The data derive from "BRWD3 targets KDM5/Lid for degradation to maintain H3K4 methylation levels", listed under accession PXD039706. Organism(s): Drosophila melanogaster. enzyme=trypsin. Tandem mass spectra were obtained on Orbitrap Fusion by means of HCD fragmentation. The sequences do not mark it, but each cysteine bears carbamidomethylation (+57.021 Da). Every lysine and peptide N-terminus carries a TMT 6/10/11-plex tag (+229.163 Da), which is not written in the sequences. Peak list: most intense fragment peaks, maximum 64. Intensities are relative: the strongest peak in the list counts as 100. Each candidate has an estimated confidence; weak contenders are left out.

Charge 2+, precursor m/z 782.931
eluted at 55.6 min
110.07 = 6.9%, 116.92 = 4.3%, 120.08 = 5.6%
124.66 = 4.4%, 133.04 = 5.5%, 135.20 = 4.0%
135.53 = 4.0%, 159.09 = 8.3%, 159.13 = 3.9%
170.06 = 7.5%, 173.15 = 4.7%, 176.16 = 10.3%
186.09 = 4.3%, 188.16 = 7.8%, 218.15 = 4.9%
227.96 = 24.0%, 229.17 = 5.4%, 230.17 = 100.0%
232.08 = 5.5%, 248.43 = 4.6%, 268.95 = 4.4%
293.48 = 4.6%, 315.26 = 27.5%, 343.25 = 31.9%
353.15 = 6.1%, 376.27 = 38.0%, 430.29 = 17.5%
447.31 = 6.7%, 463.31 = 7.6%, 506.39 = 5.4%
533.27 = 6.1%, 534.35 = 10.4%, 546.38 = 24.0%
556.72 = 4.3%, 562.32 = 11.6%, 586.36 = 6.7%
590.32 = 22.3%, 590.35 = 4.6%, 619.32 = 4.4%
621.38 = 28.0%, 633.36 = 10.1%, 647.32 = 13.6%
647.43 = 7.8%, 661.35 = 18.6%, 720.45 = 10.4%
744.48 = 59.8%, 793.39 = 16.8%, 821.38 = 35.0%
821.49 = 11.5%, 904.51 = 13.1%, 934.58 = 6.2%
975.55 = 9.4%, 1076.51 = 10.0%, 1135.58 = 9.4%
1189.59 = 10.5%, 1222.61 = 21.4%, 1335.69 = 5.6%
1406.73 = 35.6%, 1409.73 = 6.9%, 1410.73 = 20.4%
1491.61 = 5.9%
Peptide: ISCACPTGLK - 0.99
Chemical formula: C61[13C]8H119N15[15N]2O19S2; Theoretical neutral mass: 1563.8519 Da; Explained intensity: 60%; Bonds covered: 9 of 9; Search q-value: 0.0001; Order not fixed by the main ion series: none
Matched peaks: 230.17 is cleaved tag; 744.48 is y5; 376.27 is y1; 821.38 is b5; 343.25 is b1; 315.26 is a1; 546.38 is y3; 590.32 is b3; 1222.61 is y9; 661.35 is b4; 430.29 is b2; 793.39 is a5; 904.51 is y6; 562.32 is a3; 1189.59 is b9; 633.36 is a4; 1076.51 is b8; 975.55 is y7; 1135.58 is y8; 647.43 is y4; 133.04 is immonium C(cam); 232.08 is int(CA)